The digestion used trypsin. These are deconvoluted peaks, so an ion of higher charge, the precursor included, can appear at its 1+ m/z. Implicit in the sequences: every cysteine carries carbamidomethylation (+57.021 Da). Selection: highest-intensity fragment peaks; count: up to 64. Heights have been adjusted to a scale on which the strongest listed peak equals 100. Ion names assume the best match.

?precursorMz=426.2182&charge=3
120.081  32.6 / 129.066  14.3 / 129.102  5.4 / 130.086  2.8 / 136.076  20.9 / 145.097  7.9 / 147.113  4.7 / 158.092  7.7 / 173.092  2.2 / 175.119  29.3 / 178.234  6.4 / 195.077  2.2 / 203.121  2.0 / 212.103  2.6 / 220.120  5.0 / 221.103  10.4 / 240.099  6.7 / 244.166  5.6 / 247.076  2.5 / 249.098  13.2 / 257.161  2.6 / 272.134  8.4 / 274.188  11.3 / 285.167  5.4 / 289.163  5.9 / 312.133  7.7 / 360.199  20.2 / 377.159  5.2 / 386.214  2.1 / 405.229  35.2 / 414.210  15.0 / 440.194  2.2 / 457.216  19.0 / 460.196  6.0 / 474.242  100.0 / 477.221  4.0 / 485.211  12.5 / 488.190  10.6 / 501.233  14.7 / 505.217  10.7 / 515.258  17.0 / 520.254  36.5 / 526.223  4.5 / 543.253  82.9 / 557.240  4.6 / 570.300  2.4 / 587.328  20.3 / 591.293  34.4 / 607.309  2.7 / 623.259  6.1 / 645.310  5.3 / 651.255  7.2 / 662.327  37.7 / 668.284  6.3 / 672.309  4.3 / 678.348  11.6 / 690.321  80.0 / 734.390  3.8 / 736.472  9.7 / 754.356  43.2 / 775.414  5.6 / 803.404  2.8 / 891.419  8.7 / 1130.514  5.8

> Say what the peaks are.
mz,ion
175.119,y1
289.163,y2
360.199,y3
474.242,y4
587.328,y5
734.390,y6
285.167,b2
414.210,b3
543.253,b4
690.321,b5
803.404,b6
158.092,y1-17
457.216,y4-17
570.300,y5-17
526.223,b4-17
672.309,b5-18
386.214,a3
515.258,a4
662.327,a5
775.414,a6
120.081,imm F

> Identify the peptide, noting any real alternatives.
RQEEFINANR, probability 0.99